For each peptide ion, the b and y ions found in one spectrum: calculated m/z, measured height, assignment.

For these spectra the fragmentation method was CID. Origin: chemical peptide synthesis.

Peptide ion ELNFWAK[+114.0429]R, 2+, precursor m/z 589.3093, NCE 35
175.119: 6 (y1)
243.134: 5 (b2)
337.690: 1 (y4(2+))
357.177: 11 (b3)
411.224: 7 (y5(2+))
417.257: 37 (y2)
468.246: 24 (y6(2+))
488.294: 100 (y3)
502.253: 1 (b7(2+))
504.245: 16 (b4)
524.788: 7 (y7(2+))
674.373: 98 (y4)
690.325: 12 (b5)
761.362: 8 (b6)
821.442: 25 (y5)
935.485: 15 (y6)
1003.500: 5 (b7)

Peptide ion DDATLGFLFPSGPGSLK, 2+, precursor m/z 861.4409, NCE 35
403.146: 2 (b4)
501.303: 3 (y5)
516.230: 3 (b5)
558.325: 7 (y6)
573.251: 3 (b6)
645.357: 4 (y7)
660.372: 2 (y13(2+))
710.895: 3 (y14(2+))
720.320: 11 (b7)
742.409: 100 (y8)
746.414: 2 (y15(2+))
803.927: 3 (y16(2+))
833.404: 38 (b8)
889.478: 70 (y9)
980.472: 41 (b9)
1002.562: 26 (y10)
1077.525: 2 (b10)
1149.630: 9 (y11)
1164.557: 3 (b11)
1206.652: 24 (y12)
1221.579: 2 (b12)
1319.736: 3 (y13)
1462.685: 1 (b15)
1575.769: 3 (b16)

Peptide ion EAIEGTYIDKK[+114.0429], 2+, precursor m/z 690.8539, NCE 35
201.087: 4 (b2)
261.156: 22 (y1)
314.171: 10 (b3)
389.251: 32 (y2)
390.716: 4 (y5(2+))
443.214: 10 (b4)
469.751: 5 (y7(2+))
500.235: 3 (b5)
504.278: 61 (y3)
534.272: 16 (y8(2+))
560.780: 2 (b10(2+))
590.814: 35 (y9(2+))
601.283: 8 (b6)
617.362: 69 (y4)
626.333: 4 (y10(2+))
764.346: 11 (b7)
780.425: 73 (y5)
877.430: 11 (b8)
881.473: 28 (y6)
938.494: 100 (y7)
992.457: 12 (b9)
1067.537: 56 (y8)
1120.552: 10 (b10)
1180.621: 4 (y9)

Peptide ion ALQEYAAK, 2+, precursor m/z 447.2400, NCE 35
147.113: 2 (y1)
185.128: 28 (b2)
218.150: 4 (y2)
289.187: 4 (y3)
313.187: 8 (b3)
355.179: 52 (y6(2+))
411.721: 9 (y7(2+))
581.293: 30 (y5)
605.293: 2 (b5)
676.330: 5 (b6)
709.352: 100 (y6)
747.367: 5 (b7)

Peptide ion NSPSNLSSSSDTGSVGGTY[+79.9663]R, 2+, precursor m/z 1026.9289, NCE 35
386.167: 2 (b4)
418.149: 4 (y2)
500.210: 2 (b5)
519.196: 3 (y3)
576.218: 6 (y4)
590.238: 2 (y11(2+))
613.294: 6 (b6)
633.239: 32 (y5)
633.754: 5 (y12(2+))
700.326: 2 (b7)
732.308: 8 (y6)
787.358: 2 (b8)
819.340: 6 (y7)
834.349: 2 (y16(2+))
876.361: 14 (y8)
877.865: 5 (y17(2+))
926.391: 100 (y18(2+))
961.422: 4 (b10)
969.907: 14 (y19(2+))
977.409: 22 (y9)
1076.449: 6 (b11)
1092.436: 9 (y10)
1177.497: 4 (b12)
1179.468: 14 (y11)
1234.518: 3 (b13)
1266.500: 13 (y12)
1321.550: 2 (b14)
1353.532: 15 (y13)
1420.619: 6 (b15)
1440.564: 26 (y14)
1477.640: 4 (b16)
1553.648: 9 (y15)
1667.691: 3 (y16)

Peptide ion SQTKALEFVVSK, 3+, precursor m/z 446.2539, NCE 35
216.098: 24 (b2)
234.145: 10 (y2)
258.642: 20 (b5(2+))
290.179: 20 (y5(2+))
315.184: 12 (b6(2+))
333.213: 32 (y3)
379.706: 15 (b7(2+))
411.242: 76 (y7(2+))
432.282: 27 (y4)
453.240: 2 (b8(2+))
502.774: 5 (b9(2+))
510.808: 7 (y9(2+))
516.278: 76 (b5)
552.308: 10 (b10(2+))
561.332: 100 (y10(2+))
579.350: 46 (y5)
625.361: 5 (y11(2+))
629.362: 7 (b6)
708.393: 22 (y6)
758.404: 10 (b7)
821.477: 10 (y7)
892.514: 5 (y8)
905.473: 5 (b8)

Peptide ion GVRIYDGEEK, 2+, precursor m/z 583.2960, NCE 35
276.155: 24 (y2)
313.198: 7 (b3)
426.282: 2 (b4)
427.201: 1 (y7(2+))
445.722: 1 (b8(2+))
462.219: 65 (y4)
505.251: 2 (y8(2+))
510.243: 2 (b9(2+))
554.785: 2 (y9(2+))
577.246: 3 (y5)
589.346: 5 (b5)
704.373: 100 (b6)
740.310: 5 (y6)
761.394: 5 (b7)
853.394: 17 (y7)
890.437: 81 (b8)
1019.479: 36 (b9)

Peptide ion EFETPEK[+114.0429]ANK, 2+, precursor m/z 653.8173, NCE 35
261.156: 4 (y2)
277.118: 5 (b2)
332.193: 8 (y3)
400.717: 12 (y6(2+))
406.161: 6 (b3)
451.241: 11 (y7(2+))
507.209: 18 (b4)
515.762: 9 (y8(2+))
523.743: 1 (b8(2+))
574.331: 8 (y4)
580.765: 2 (b9(2+))
589.296: 8 (y9(2+))
604.261: 2 (b5)
703.373: 3 (y5)
733.304: 1 (b6)
800.426: 100 (y6)
901.474: 33 (y7)
975.442: 4 (b7)
1030.516: 11 (y8)
1046.479: 3 (b8)
1160.522: 3 (b9)

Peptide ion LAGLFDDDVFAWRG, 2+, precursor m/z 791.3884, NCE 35
232.140: 5 (y2)
242.150: 7 (b3)
355.234: 8 (b4)
418.220: 28 (y3)
489.257: 46 (y4)
502.302: 11 (b5)
614.275: 6 (y10(2+))
617.329: 9 (b6)
636.325: 70 (y5)
670.817: 5 (y11(2+))
699.328: 16 (y12(2+))
732.356: 23 (b7)
734.846: 12 (y13(2+))
735.394: 20 (y6)
753.872: 30 (b13(2+))
847.383: 8 (b8)
850.421: 19 (y7)
946.452: 27 (b9)
965.448: 28 (y8)
1080.474: 67 (y9)
1093.520: 19 (b10)
1164.557: 15 (b11)
1227.543: 100 (y10)
1340.627: 3 (y11)
1350.636: 14 (b12)
1397.648: 11 (y12)

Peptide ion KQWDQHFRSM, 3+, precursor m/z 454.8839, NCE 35
237.090: 3 (y2)
339.163: 32 (y5(2+))
393.191: 21 (y3)
403.192: 68 (y6(2+))
412.196: 21 (b6(2+))
443.240: 68 (b3)
460.706: 3 (y7(2+))
540.260: 68 (y4)
553.745: 41 (y8(2+))
558.267: 100 (b4)
563.781: 6 (b8(2+))
617.775: 79 (y9(2+))
677.319: 12 (y5)
686.326: 6 (b5)

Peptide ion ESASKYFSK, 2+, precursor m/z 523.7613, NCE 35
217.082: 8 (b2)
234.145: 24 (y2)
252.127: 2 (b5(2+))
272.642: 1 (y4(2+))
288.119: 2 (b3)
375.151: 4 (b4)
380.205: 7 (y6(2+))
381.213: 22 (y3)
407.193: 7 (b7(2+))
415.724: 34 (y7(2+))
450.709: 7 (b8(2+))
459.240: 100 (y8(2+))
503.246: 4 (b5)
544.277: 52 (y4)
666.309: 6 (b6)
672.372: 29 (y5)
759.404: 48 (y6)
813.378: 15 (b7)
830.441: 38 (y7)
900.410: 25 (b8)
917.473: 7 (y8)

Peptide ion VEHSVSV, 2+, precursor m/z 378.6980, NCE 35
118.086: 23 (y1)
205.118: 63 (y2)
229.118: 3 (b2)
304.187: 4 (y3)
320.158: 12 (b6(2+))
329.164: 3 (y6(2+))
366.177: 7 (b3)
391.219: 1 (y4)
453.209: 6 (b4)
528.278: 5 (y5)
552.278: 59 (b5)
639.310: 100 (b6)
657.320: 9 (y6)